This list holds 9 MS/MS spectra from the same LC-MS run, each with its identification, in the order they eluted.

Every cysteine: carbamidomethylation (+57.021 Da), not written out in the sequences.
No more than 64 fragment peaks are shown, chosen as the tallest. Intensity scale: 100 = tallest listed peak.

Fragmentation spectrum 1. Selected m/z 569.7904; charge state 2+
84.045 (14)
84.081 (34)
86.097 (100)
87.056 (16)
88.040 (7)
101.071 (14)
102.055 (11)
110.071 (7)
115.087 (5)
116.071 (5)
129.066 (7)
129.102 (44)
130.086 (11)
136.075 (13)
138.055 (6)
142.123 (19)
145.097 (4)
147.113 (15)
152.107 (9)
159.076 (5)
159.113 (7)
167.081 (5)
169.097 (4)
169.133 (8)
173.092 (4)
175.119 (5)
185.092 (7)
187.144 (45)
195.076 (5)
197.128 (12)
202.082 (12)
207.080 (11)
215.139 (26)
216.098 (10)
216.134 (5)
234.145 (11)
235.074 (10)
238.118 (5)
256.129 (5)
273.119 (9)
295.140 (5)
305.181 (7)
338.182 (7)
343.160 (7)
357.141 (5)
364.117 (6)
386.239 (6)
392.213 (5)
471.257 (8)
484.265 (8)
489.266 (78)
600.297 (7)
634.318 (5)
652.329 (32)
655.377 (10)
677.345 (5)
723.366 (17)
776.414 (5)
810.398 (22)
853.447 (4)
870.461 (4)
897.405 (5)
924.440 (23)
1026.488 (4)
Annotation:
  84.081 Imm-K-17
  86.097 Imm-L/I
  87.056 Imm-N
  129.102 y1-18
  130.086 y1-17
  136.075 Imm-Y
  147.113 y1
  159.076 SA internal
  167.081 PS-18 internal
  185.092 PS internal
  187.144 a2
  197.128 b2-18
  202.082 NS internal
  215.139 b2
  216.098 TN internal
  216.134 y2-18
  234.145 y2
  238.118 PSA-18 internal
  256.129 PSA internal
  273.119 NSA internal
  305.181 y3
  343.160 PSAS internal
  392.213 y4
  471.257 y5-18
  489.266 y5
  634.318 y6-18
  652.329 y6
  723.366 y7
  810.398 y8
  924.440 y9
Hits:
1. LTNSAYPSASK (99%)
PTMs: none

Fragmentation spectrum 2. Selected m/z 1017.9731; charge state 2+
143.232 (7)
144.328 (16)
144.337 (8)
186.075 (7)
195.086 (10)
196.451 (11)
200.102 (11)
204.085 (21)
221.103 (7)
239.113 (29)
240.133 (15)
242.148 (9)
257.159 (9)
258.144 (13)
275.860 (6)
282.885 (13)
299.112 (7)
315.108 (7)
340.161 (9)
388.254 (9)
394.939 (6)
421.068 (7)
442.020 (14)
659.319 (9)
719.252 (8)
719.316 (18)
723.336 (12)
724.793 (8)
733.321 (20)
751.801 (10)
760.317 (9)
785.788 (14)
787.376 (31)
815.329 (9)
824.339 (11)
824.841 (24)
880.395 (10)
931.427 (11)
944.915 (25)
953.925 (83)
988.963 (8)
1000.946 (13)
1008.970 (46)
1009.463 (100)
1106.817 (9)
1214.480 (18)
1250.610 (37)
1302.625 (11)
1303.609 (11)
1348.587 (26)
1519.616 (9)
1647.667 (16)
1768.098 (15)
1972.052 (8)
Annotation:
  221.103 b2-18
  239.113 b2
  257.159 y2-18
  258.144 y2-17
  340.161 b3
  388.254 y3
  724.793 b12^2+
  751.801 b13-17^2+
  760.317 b13^2+
  815.329 b14-18^2+
  824.339 b14^2+
  944.915 b16^2+
  1214.480 b10
  1519.616 b13
  1647.667 b14
Hits:
1. THTAEECRNDYAAQLQK (90%)
PTMs: only the fixed ones

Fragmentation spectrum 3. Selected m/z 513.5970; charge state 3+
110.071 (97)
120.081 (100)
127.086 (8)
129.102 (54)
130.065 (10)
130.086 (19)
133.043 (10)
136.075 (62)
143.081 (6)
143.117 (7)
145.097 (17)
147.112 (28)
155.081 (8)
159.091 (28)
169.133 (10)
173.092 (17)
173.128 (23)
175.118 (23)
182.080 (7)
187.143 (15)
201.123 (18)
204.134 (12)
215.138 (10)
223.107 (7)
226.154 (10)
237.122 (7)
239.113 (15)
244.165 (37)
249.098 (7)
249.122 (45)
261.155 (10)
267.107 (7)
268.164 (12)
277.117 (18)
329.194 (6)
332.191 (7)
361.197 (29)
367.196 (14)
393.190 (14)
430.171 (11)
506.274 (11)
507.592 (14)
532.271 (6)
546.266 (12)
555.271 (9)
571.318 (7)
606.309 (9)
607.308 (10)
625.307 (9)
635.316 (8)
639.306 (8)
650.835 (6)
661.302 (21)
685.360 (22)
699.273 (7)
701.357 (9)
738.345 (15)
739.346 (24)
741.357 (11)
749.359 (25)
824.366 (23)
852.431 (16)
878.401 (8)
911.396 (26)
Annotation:
  110.071 Imm-H
  129.102 y1-18
  130.086 y1-17
  136.075 Imm-Y
  147.112 y1
  159.091 Imm-W
  226.154 y2-18
  239.113 b2
  244.165 y2
  393.190 y6^2+
  507.592 parent-18^3+
  546.266 b9-18^2+
  555.271 b9^2+
  639.306 b10-18^2+
  650.835 y10^2+
  701.357 y11^2+
Hits:
1. HTVYPRPEEWPK (99%)
PTMs: none

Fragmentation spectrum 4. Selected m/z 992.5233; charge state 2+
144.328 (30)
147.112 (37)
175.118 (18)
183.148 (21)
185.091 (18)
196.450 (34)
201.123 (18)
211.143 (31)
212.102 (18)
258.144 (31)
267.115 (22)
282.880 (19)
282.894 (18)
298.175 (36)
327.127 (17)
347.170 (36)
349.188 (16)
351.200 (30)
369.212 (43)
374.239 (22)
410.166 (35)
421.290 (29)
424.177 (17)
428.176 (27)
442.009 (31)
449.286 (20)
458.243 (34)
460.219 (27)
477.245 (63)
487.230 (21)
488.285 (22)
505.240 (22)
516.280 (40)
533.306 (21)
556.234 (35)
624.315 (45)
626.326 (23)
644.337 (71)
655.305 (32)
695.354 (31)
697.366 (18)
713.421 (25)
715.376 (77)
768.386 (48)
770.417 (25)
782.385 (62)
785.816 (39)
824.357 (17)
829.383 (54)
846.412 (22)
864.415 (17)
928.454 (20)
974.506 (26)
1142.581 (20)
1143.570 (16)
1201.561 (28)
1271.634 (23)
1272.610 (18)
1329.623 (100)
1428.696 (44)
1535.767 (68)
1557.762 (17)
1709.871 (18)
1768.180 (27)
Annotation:
  147.112 y1
  258.144 y2-17
  374.239 y3
  421.290 a4
  449.286 b4
  713.421 y6
  768.386 y14^2+
  1142.581 b11
  1271.634 b12
  1535.767 y14
  1709.871 b16
Hits:
1. VLVHPPQAGQDEPELVQK (90%)
PTMs: none

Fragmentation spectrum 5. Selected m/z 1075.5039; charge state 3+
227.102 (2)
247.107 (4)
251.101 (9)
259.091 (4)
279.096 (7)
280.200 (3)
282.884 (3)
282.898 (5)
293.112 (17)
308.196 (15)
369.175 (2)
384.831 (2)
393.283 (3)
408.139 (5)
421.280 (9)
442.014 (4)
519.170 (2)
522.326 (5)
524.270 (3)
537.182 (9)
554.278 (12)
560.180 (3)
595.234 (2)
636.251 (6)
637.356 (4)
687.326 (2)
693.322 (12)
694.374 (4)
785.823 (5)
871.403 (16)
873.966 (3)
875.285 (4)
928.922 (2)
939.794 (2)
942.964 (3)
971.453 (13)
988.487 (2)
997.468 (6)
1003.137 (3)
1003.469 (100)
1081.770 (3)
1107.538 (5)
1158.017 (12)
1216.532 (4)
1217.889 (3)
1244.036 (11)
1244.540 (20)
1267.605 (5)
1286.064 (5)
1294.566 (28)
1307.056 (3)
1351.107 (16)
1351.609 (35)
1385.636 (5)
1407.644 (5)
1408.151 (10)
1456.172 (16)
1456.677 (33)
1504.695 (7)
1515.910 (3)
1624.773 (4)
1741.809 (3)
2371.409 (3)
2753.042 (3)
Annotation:
  308.196 PPI internal
  421.280 PPII internal
  522.326 PPIIT internal
  524.270 b5
  554.278 y11^2+
  637.356 b6
  693.322 y13^2+
  871.403 y16^2+
  928.922 y17^2+
  1003.469 y28^3+
  1107.538 y11
  1158.017 y21^2+
  1244.036 y23^2+
  1244.540 y23^2+ isotope
  1286.064 y24-17^2+
  1294.566 y24^2+
  1351.107 y25^2+
  1351.609 y25^2+ isotope
  1385.636 y13
  1407.644 y26^2+
  1408.151 y26^2+ isotope
  1456.172 y27^2+
  1456.677 y27^2+ isotope
  1504.695 y28^2+
  1741.809 y16
Hits:
1. SEPPIITGDTEEVDLQDYDVSQSSSSGGRR (90%)
PTMs: none

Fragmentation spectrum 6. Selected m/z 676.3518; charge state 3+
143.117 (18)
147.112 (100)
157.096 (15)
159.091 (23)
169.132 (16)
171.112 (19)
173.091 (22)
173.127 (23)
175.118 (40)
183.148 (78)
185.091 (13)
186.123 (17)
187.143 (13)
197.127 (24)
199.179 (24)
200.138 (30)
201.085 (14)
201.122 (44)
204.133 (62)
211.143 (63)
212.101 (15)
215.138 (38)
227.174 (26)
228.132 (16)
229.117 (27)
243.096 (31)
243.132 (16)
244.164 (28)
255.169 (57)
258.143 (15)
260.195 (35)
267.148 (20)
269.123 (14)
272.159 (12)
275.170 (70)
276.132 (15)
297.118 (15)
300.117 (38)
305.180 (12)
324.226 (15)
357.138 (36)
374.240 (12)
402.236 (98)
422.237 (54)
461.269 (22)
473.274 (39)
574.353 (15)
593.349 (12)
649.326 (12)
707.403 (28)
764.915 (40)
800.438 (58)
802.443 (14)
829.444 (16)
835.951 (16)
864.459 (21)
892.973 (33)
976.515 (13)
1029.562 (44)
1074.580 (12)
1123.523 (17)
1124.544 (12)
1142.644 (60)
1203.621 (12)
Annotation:
  147.112 y1
  187.143 y3^2+
  243.096 b2
  260.195 y2
  300.117 b3
  357.138 b4
  593.349 y11^2+
  707.403 y13^2+
  764.915 y14^2+
  800.438 y15^2+
  835.951 y16^2+
  864.459 y17^2+
  892.973 y18^2+
Hits:
1. (+42.01)-AEGGAADLDTQRGEVAALLK (99%)
PTMs: acetylation on the N-terminus

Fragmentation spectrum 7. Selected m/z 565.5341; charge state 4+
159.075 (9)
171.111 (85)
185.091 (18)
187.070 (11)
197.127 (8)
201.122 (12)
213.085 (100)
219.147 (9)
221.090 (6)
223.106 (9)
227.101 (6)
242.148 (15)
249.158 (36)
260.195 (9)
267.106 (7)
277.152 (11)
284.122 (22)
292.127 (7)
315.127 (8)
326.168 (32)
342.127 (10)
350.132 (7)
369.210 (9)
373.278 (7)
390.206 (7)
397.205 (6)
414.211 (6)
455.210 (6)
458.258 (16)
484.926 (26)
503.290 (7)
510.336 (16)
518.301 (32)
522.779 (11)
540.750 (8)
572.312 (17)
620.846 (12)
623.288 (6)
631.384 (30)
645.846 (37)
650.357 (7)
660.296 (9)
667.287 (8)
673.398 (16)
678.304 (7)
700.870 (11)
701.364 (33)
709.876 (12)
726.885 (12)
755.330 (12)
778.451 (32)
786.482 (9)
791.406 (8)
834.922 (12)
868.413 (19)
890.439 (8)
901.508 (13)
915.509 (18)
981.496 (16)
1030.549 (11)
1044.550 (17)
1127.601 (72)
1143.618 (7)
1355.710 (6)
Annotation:
  249.158 a2
  277.152 b2
  315.127 GEQ internal
  350.132 YGE internal
  458.258 y8^2+
  518.301 y5
  522.779 y9^2+
  572.312 y10^2+
  631.384 y6
  645.846 y11^2+
  660.296 b6-18
  678.304 b6
  700.870 y12-18^2+
  701.364 y12-17^2+
  709.876 y12^2+
  778.451 y7
  791.406 y13^2+
  834.922 y14^2+
  890.439 y15-17^2+
  915.509 y8
  1044.550 y9
  1143.618 y10
Hits:
1. LYGEQSYQFVEHFLGGTRK (99%)
PTMs: none

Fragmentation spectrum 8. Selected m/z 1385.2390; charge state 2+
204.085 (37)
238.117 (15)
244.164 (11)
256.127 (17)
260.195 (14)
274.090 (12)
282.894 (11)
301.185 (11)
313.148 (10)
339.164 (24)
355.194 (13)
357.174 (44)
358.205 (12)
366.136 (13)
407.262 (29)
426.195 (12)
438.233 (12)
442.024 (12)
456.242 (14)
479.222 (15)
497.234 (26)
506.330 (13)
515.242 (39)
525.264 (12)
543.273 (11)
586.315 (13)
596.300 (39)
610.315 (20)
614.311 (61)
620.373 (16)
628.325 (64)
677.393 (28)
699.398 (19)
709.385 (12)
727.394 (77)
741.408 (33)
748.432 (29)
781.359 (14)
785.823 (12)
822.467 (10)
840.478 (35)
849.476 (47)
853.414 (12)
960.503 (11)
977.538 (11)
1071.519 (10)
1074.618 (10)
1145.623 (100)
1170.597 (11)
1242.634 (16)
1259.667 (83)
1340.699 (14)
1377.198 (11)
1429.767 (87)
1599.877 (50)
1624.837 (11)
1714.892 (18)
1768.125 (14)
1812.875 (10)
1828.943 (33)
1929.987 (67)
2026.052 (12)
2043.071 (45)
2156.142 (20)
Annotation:
  238.117 PSA-18 internal
  256.127 PSA internal
  260.195 y2
  355.194 b4
  357.174 PSAT internal
  407.262 y3
  438.233 b5-18
  456.242 b5
  506.330 y4
  515.242 PSATSA internal
  525.264 b6-18
  543.273 b6
  586.315 a7
  596.300 b7-18
  614.311 b7
  620.373 y5
  677.393 y6
  699.398 a8
  709.385 b8-18
  727.394 b8
  748.432 y7
  822.467 b9-18
  840.478 b9
  849.476 y8
  960.503 y9-17
  977.538 y9
  1145.623 y11
  1170.597 b12
  1242.634 y12-17
  1259.667 y12
  1340.699 b14
  1429.767 y14
  1599.877 y16
  1624.837 b17
  1714.892 y17
  1828.943 y18
  1929.987 y19
  2026.052 y20-17
  2043.071 y20
  2156.142 y21
Hits:
1. VPSATSAIITNDGIGINPAQTAGNVFLK (99%)
PTMs: none

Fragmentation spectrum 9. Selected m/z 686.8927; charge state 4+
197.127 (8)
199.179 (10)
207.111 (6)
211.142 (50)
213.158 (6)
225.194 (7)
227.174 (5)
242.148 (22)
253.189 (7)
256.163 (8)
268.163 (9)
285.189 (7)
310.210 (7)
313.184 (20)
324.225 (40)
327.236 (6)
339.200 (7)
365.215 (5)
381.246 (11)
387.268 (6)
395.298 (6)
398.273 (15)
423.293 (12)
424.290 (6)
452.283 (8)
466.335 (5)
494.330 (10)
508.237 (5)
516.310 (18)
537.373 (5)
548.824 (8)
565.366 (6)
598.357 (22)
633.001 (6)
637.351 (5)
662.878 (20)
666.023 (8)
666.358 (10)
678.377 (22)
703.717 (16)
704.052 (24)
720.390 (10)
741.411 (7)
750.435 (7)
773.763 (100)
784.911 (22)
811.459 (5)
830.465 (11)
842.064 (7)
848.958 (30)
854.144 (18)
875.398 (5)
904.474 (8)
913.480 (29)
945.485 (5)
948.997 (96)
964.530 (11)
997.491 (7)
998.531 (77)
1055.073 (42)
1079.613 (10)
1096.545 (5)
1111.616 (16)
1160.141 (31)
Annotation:
  197.127 VP internal
  199.179 LL-28 internal
  211.142 LP internal
  213.158 LV internal
  227.174 LL internal
  242.148 LAG internal
  256.163 b3
  268.163 GLP internal
  285.189 a4
  310.210 PVL internal
  313.184 b4
  324.225 LPL internal
  339.200 AGLP internal
  381.246 GLPL internal
  387.268 y3
  423.293 PLLV internal
  494.330 PLLVA internal
  516.310 y4
  548.824 y9^2+
  598.357 y10^2+
  633.001 y16^3+
  662.878 y11^2+
  666.023 y17^3+
  666.358 y17^3+ isotope
  703.717 y18^3+
  704.052 y18^3+ isotope
  720.390 y12^2+
  741.411 y19^3+
  773.763 y20^3+
  784.911 y13^2+
  811.459 y21^3+
  830.465 y22^3+
  848.958 y14^2+
  854.144 y23^3+
  904.474 y15-18^2+
  913.480 y15^2+
  948.997 y16^2+
  998.531 y17^2+
  1055.073 y18^2+
  1079.613 y9-17
  1111.616 y19^2+
  1160.141 y20^2+
Hits:
1. ALAGLPLLVAEKEDEVPVLRDELVR (99%)
PTMs: none

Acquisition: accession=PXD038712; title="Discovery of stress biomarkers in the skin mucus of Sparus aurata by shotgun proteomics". In terms of species, the sample is from Sparus aurata. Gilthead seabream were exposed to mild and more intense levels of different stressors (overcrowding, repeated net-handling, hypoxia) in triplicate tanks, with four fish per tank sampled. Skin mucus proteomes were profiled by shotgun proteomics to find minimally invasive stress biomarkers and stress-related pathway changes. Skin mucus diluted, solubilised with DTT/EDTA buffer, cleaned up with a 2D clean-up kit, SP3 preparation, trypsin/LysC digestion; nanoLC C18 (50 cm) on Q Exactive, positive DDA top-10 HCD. Proteolysis was carried out with trypsin. Mass spectrometer used: Q Exactive.